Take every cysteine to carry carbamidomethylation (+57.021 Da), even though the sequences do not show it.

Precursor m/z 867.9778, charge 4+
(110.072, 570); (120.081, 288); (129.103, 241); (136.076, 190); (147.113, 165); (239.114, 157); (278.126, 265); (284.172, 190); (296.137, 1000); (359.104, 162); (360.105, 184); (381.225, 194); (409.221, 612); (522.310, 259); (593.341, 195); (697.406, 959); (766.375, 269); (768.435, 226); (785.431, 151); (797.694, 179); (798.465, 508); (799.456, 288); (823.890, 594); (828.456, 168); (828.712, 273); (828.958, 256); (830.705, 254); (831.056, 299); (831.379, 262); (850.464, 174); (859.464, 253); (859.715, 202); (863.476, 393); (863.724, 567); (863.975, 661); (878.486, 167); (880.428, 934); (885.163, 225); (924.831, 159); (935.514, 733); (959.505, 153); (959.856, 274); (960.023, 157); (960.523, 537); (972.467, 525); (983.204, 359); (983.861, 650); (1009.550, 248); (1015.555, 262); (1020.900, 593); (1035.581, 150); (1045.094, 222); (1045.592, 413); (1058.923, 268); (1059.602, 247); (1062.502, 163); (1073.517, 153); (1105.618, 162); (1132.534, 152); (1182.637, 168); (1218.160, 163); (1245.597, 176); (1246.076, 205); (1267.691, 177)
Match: ASHILASHSPQRPLFLYVAFQAVHTPLQSPR - 0.90
Formula: C160H246N46O41 | Calculated monoisotopic mass: 3467.8579 Da | Cleavages seen: 12 of 30 | Organism: Homo sapiens
Peaks accounted for: 110.07 imm H, 120.08 imm F, 136.08 imm Y, 239.11 int(HT), 278.13 b3-H2O, 296.14 b3, 381.23 a4, 409.22 b4, 522.31 b5, 593.34 b6, 697.41 y6, 828.46 y29++++, 828.71 y29++++ 13C, 828.96 y29++++ 13C2, 863.48 precursor-H2O++++, 863.72 precursor-NH3++++, 863.98 precursor-NH3++++ 13C, 878.49 b16++, 924.83 b25+++, 935.51 y8, 959.51 y25+++, 960.02 b17++, 983.20 y26+++, 1009.55 b18++, 1020.90 y27+++, 1035.58 y18-NH3++, 1105.62 y10, 1182.64 b21++, 1218.16 b22++, 1267.69 b23++

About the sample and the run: The material is from Homo sapiens. The sample was digested using trypsin. Fragmentation was done with HCD.